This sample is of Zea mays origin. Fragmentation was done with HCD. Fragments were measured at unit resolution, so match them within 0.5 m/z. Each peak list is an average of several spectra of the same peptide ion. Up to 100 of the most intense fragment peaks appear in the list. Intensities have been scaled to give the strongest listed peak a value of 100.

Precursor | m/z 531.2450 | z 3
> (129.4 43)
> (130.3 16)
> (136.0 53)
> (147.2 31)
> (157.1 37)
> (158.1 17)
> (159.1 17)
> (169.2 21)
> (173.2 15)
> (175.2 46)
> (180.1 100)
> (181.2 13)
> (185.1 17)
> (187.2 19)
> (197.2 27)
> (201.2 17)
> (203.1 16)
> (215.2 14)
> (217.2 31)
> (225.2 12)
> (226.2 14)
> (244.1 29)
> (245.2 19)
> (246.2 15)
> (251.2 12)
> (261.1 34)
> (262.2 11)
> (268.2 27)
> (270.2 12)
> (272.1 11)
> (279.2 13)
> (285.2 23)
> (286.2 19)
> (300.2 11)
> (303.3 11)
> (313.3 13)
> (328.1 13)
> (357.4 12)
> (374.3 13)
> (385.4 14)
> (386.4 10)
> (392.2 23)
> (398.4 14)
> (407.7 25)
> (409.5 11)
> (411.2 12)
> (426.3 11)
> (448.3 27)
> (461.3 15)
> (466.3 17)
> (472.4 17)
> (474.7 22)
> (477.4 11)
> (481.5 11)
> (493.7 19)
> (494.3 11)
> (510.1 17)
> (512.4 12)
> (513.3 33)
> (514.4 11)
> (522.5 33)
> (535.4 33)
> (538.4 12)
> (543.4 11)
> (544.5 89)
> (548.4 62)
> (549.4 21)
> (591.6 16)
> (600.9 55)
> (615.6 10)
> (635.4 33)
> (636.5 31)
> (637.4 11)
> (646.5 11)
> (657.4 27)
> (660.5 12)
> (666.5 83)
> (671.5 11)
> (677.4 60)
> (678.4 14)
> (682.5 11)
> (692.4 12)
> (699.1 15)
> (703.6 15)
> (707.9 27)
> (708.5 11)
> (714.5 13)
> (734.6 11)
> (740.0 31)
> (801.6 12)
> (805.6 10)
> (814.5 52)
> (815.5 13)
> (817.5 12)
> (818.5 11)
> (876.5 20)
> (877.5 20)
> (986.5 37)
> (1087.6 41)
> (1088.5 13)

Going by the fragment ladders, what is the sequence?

Precursor: m/z 531.2450; charge: 3+; neutral mass: 1590.713 Da.

y ladder as read from the C-terminus, with water plus a proton (19.018) as the base:
y1 175.2: +156.2 = R
y2 303.3: +128.1 = K/Q
y3 374.3: +71.0 = A
y4 461.3: +87.0 = S
y5 548.4: +87.1 = S
y6 677.4: +129.0 = E
y7 814.5: +137.1 = H
y9 986.5: +172.0 = a gap (could be A + T, or D + G, in either order)
y10 1087.6: +101.1 = T
Last y ion to MH+: 504.1 = an unresolved gap

For the b series, read from the N-terminus and start from a proton (1.007):
b2 261.1: +260.1 = a gap (could be E + M, or F + L/I, or L/I + M(+15.99), or P + Y, in either order)
b3 392.2: +131.1 = M

Between the cleavages of b 392.2 and y 1087.6, by the precursor mass: 112.9 = L/I

Sequence with mass gaps: (260.1 Da)MLT(172.0 Da)HESSA(K/Q)R. L is written for L/I.

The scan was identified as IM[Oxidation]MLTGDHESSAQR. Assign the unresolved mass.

IM[Oxidation] weighs 260.119, for the gap of 260.1.
GD weighs 172.048, for the gap of 172.0.
The peptide's calculated mass is 1590.713 Da.

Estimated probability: 95%
Marked peaks:
- y1, 175.2
- y2, 303.3
- y3, 374.3
- y4, 461.3
- y5, 548.4
- y6, 677.4
- y7, 814.5
- y7²⁺, 407.7
- y9, 986.5
- y10, 1087.6
- y10²⁺, 544.5
- y11²⁺, 600.9
- y12²⁺, 666.5
- y13²⁺, 740.0
- b2, 261.1
- b3, 392.2
- y1-H2O, 157.1
- y2-H2O, 285.2
- y5 13C, 549.4
- y6 13C, 678.4
- y7 13C, 815.5
- y10 13C, 1088.5